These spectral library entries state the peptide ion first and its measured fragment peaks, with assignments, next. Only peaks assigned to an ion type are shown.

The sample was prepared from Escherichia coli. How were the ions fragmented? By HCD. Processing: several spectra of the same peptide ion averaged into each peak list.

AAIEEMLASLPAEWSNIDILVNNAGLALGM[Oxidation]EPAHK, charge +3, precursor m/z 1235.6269
BEGIN PEAKS
m/z=129.10, y=96, annotation=y1-H2O
m/z=256.17, y=117, annotation=b3
m/z=372.18, y=83, annotation=int. IEE
m/z=385.21, y=100, annotation=b4
m/z=390.13, y=99, annotation=int. EEM
m/z=452.26, y=224, annotation=y4
m/z=484.22, y=87, annotation=int. PAEW
m/z=514.25, y=216, annotation=b5
m/z=581.31, y=79, annotation=y5
m/z=617.30, y=85, annotation=a6
m/z=645.29, y=544, annotation=b6
m/z=685.30, y=83, annotation=int. PAEWSN
m/z=730.38, y=87, annotation=a7
m/z=758.37, y=444, annotation=b7
m/z=785.36, y=325, annotation=y7
m/z=829.41, y=371, annotation=b8
m/z=898.44, y=575, annotation=y8
m/z=916.44, y=125, annotation=b9
m/z=969.48, y=180, annotation=y9
m/z=1011.52, y=242, annotation=b10-H2O
m/z=1181.58, y=86, annotation=y22-NH3 2+
m/z=1210.61, y=116, annotation=y12
m/z=1281.63, y=77, annotation=y24-NH3 2+
m/z=1306.69, y=222, annotation=y25-CH4SO 2+
m/z=1324.67, y=121, annotation=y13
m/z=1329.67, y=80, annotation=y25-H2O 2+
m/z=1330.17, y=195, annotation=y25-NH3 2+
m/z=1338.67, y=999, annotation=y25 2+
m/z=1395.24, y=169, annotation=y26 2+
m/z=1438.73, y=447, annotation=y14
m/z=1474.24, y=148, annotation=y28 2+
m/z=1494.73, y=77, annotation=b14-H2O
m/z=1537.79, y=155, annotation=y15
m/z=1650.87, y=113, annotation=y16
m/z=1651.85, y=84, annotation=y31-H2O 2+
END PEAKS
Probability correct: 0.99